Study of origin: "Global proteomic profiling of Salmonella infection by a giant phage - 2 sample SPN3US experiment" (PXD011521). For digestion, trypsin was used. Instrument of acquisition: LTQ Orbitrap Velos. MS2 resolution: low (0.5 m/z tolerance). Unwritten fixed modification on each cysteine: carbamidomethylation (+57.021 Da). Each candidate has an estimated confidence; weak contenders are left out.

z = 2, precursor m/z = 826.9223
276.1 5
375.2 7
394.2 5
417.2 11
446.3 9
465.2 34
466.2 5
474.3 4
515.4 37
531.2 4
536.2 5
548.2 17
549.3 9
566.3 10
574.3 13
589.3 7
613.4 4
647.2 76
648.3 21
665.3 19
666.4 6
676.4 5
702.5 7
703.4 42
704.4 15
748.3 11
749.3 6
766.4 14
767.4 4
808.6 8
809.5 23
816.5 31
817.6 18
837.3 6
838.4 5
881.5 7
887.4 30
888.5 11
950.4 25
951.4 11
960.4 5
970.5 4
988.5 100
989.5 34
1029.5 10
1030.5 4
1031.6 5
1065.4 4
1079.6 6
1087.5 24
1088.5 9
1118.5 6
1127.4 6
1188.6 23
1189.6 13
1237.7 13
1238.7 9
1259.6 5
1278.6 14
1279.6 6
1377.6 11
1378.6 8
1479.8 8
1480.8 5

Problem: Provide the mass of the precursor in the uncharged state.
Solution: Neutral mass = 2 × (m/z − 1.00728) = 1651.830 Da.

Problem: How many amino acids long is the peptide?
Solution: A total of 16 residues.

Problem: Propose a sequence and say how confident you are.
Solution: [-17.0265]-QPANATVTAIEQAVEK
Posterior probability: 99%
Not ruled out: none

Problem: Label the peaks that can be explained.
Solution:
276.1  y2+
375.2  y3+
394.2  b4+
446.3  y4+
465.2  b5+
466.2  b5+ isotope
548.2  b6-H2O+
566.3  b6+
574.3  y5+
647.2  b7-H2O+
665.3  b7+
666.4  b7+ isotope
703.4  y6+
704.4  y6+ isotope
748.3  b8-H2O+
766.4  b8+
767.4  b8+ isotope
816.5  y7+
817.6  y7+ isotope
837.3  b9+
887.4  y8+
888.5  y8+ isotope
950.4  b10+
951.4  b10+ isotope
970.5  y9-H2O+
988.5  y9+
989.5  y9+ isotope
1079.6  b11+
1087.5  y10+
1088.5  y10+ isotope
1188.6  y11+
1259.6  y12+
1278.6  b13+
1279.6  b13+ isotope
1377.6  b14+
1378.6  b14+ isotope

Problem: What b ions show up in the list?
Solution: b4, b5, b6, b7, b8, b9, b10, b11, b13 and b14.